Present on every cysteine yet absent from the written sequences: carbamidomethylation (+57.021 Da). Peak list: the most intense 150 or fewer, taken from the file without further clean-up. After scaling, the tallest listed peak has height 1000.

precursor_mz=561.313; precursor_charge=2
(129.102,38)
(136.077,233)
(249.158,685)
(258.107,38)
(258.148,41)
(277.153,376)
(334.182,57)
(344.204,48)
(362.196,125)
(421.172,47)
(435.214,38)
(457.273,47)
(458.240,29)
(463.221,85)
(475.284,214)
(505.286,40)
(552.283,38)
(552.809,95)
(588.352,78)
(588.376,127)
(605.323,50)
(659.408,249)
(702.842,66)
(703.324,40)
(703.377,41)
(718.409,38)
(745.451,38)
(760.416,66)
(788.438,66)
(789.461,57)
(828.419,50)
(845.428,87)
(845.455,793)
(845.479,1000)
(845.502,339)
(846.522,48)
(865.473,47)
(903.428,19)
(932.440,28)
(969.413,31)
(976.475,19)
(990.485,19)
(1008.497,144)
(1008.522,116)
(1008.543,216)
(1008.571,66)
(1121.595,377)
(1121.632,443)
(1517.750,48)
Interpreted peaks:
129.102: y1-H2O
136.077: Imm-Y
249.158: a2
258.107: internal-GEA
258.148: y2-NH3
277.153: b2
334.182: b3
421.172: internal-YGEA
457.273: y4-H2O
463.221: b4
475.284: y4
552.809: p-NH3++
588.376: y5
659.408: y6
760.416: b7
788.438: y7
845.479: y8
1008.543: y9
Proposed peptide: LYGEAILSQK
Estimated confidence: 99%
Modified residues: none
Explained intensity: 52%
Order taken from the database: S8-K10

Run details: Sample origin: Fasciola hepatica. Protein cleavage by trypsin.